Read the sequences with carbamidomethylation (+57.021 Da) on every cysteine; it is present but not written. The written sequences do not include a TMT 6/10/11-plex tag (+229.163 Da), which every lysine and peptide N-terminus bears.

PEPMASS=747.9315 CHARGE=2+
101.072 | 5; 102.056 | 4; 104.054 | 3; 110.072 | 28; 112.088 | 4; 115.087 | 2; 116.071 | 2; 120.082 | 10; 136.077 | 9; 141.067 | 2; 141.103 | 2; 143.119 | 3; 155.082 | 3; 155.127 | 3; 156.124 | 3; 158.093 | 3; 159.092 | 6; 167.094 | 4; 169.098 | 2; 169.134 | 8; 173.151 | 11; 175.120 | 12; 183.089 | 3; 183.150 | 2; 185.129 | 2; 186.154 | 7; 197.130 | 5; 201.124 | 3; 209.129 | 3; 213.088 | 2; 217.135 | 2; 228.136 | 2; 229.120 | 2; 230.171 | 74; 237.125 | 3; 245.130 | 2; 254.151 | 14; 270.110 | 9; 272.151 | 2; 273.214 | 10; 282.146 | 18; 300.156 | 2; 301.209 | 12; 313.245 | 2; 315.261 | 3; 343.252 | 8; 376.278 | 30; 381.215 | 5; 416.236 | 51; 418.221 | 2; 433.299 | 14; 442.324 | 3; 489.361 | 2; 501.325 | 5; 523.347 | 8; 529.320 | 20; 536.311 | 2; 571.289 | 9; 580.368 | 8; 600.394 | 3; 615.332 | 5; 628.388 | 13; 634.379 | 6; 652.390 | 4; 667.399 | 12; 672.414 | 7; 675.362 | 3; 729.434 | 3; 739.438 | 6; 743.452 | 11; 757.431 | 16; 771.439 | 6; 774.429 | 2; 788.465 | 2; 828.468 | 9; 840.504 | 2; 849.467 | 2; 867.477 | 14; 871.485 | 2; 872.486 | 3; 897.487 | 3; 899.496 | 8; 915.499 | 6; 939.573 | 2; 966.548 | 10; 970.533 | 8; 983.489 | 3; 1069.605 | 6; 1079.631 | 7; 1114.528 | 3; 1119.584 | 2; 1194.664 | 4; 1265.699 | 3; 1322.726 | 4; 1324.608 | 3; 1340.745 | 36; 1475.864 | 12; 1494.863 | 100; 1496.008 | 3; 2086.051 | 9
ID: ADIVEASFGK
How sure: very high, 99%
Mods: only the fixed ones | Theoretical neutral mass: 1493.8495 Da | Mass error: -0.7 ppm | Share of listed intensity explained: 55% | Bond coverage: 9 of 9 | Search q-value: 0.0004 | From protein: GTP-binding protein (H16_A0193, Q0KF76) | Position in protein: 192-201
Peak annotations:
102.056 → E immonium
120.082 → F immonium
230.171 → cleaved tag
273.214 → a1
282.146 → int(VEA-H2O)
300.156 → int(VEA)
301.209 → b1
376.278 → y1
416.236 → b2
433.299 → y2
501.325 → a3
529.320 → b3
580.368 → y3
600.394 → a4
628.388 → b4
667.399 → y4
729.434 → a5
757.431 → b5
828.468 → b6
849.467 → y6-H2O
867.477 → y6
897.487 → b7-H2O
915.499 → b7
966.548 → y7
1079.631 → y8
1119.584 → b9
1194.664 → y9
1494.863 → precursor

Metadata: Origin (species): Cupriavidus necator H16. Conditions of this sample: strain: H16; material: cells. The protein sample was treated with trypsin for digestion. The mass spectrometer used for acquisition was Q Exactive. Fragment peaks have been charge-reduced to 1+ wherever their charge could be determined.